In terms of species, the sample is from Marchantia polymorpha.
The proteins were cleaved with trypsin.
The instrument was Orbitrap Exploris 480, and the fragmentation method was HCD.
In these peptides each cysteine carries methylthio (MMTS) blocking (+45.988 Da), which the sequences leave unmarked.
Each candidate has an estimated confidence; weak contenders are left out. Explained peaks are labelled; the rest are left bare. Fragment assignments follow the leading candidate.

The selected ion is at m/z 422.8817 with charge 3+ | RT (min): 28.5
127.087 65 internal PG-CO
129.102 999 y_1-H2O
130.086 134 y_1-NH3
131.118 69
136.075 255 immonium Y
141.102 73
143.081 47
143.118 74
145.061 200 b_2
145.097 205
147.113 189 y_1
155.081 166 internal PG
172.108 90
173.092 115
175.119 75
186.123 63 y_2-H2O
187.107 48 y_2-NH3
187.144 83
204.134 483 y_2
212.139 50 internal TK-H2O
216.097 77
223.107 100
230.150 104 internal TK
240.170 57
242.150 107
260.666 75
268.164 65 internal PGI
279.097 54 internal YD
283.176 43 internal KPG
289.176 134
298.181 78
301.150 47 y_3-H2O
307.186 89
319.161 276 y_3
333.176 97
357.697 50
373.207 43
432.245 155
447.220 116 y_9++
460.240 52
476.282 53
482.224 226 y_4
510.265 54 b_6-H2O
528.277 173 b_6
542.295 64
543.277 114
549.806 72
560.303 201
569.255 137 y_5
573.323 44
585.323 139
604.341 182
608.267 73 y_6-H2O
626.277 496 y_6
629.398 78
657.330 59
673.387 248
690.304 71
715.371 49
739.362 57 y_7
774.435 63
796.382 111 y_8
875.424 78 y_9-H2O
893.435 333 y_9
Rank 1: GSTKPGIGSYDGK (secure, 99%)
Modifications: none | Measured neutral mass: 1265.623 Da